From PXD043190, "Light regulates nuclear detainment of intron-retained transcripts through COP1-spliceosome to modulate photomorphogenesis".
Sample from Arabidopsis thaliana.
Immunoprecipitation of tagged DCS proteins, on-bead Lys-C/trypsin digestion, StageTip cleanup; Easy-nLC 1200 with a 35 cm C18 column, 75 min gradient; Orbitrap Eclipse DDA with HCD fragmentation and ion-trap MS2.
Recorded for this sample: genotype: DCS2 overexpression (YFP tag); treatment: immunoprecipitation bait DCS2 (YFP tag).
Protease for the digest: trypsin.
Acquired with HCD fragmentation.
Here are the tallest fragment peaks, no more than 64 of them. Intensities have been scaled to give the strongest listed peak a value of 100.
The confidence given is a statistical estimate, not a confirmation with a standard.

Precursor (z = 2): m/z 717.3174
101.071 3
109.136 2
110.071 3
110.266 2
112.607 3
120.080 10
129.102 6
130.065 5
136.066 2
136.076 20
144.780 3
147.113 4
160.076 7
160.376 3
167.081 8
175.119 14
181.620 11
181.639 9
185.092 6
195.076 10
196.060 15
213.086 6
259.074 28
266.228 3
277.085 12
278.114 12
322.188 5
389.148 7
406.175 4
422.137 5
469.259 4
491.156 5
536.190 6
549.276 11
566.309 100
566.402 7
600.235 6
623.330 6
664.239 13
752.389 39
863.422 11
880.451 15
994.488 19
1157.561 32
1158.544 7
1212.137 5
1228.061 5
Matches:
1) EM[Oxidation]YNQWPFFR [very strong]
Elemental formula: C68H88N16O17S
Calculated mass: 1432.6234 Da
Backbone bonds with an ion: 8 of 9
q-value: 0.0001
Neutral mass: 1432.620 Da
Order not fixed by the main ion series: E1-M2
Peaks accounted for:
mz,ion
566.31,y4
752.39,y5
1157.56,y8
259.07,b2-H2O
136.08,imm Y
994.49,y7
880.45,y6
175.12,y1
664.24,b5-H2O
277.09,b2
278.11,internal YN
863.42,y6-NH3
120.08,imm F
213.09,b2-CH4SO
322.19,y2
422.14,b3-H2O
469.26,y3
406.18,internal YNQ
101.07,imm Q